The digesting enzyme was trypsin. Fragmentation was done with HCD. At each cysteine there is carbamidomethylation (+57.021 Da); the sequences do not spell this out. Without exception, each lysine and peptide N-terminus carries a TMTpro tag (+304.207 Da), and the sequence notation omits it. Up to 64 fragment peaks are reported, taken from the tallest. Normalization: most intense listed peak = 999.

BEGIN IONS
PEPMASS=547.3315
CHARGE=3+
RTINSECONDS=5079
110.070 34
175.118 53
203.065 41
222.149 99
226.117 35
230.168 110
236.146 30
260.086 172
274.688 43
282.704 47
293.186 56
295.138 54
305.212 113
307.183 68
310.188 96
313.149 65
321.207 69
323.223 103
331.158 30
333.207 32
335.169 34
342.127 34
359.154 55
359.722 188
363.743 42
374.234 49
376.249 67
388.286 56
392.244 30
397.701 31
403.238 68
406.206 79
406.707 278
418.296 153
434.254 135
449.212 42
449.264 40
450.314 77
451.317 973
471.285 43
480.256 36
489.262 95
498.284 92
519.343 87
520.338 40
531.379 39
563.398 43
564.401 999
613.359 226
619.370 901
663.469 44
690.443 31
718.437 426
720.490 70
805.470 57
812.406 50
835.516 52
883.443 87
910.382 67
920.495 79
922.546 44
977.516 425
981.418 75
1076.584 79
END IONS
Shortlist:
1. SGVAVSDGVIK - 99%
Modifications: only the fixed ones
Molecular formula: C60[13C]14H128N14[15N]4O22
Theoretical neutral mass: 1638.9802 Da
Share of listed intensity explained: 59%
Bond coverage: 9 of 10
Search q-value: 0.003
What each peak is: internal SD 203.065, internal SDG 260.086, y2++ 282.704, cleaved tag 305.212, internal VSDG 359.154, b1 392.244, b2 449.264, y1 451.317, a3 520.338, y2 564.401, b4 619.370, y3 663.469, a5 690.443, b5 718.437, y4 720.490, b6 805.470, y5 835.516, b7 920.495, y6 922.546, b8 977.516, b9 1076.584